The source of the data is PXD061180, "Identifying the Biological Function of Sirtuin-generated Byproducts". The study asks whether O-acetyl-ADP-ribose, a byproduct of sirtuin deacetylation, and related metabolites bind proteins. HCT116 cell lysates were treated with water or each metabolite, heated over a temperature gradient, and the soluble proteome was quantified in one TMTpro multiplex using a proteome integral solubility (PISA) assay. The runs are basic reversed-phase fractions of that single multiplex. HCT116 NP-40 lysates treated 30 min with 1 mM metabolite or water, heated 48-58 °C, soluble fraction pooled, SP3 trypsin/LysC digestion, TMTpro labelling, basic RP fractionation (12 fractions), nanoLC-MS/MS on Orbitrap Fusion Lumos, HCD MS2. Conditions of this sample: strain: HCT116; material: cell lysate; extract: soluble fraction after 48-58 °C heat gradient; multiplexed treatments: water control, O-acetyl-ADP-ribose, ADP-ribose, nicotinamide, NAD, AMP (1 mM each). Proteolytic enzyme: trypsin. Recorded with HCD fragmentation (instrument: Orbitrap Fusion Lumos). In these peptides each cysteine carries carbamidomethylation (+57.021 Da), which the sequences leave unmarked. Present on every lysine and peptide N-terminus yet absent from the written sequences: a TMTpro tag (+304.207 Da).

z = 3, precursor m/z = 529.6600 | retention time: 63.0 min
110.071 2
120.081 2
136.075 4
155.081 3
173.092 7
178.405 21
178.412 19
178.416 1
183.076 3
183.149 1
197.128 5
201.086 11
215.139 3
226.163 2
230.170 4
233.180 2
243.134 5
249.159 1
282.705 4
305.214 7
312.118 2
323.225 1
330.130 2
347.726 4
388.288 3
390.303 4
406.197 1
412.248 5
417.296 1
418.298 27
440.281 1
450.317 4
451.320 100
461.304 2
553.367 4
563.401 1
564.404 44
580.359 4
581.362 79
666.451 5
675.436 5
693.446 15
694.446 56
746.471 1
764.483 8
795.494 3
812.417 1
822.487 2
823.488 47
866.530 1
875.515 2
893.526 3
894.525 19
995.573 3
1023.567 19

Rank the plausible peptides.
LYIEAEIK
Confidence in the match: firm, 99%

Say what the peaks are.
136.075 immonium Y | 173.092 EA-CO internal | 183.076 EA-H2O internal | 201.086 EA internal | 215.139 IE-CO internal | 226.163 y(1)^2 | 243.134 IE internal | 282.705 y(2)^2 | 305.214 whole tag | 312.118 EAE-H2O internal | 330.130 EAE internal | 390.303 a(1) | 406.197 YIE internal | 418.298 b(1) | 451.320 y(1) | 553.367 a(2) | 564.404 y(2) | 581.362 b(2) | 666.451 a(3) | 675.436 y(3)-H2O | 693.446 y(3) | 694.446 b(3) | 746.471 y(4)-H2O | 764.483 y(4) | 795.494 a(4) | 823.488 b(4) | 866.530 a(5) | 875.515 y(5)-H2O | 893.526 y(5) | 894.525 b(5) | 995.573 a(6) | 1023.567 b(6)

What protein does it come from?
Cleavage stimulation factor subunit 3 (CSTF3, Q12996), residues 70 to 77.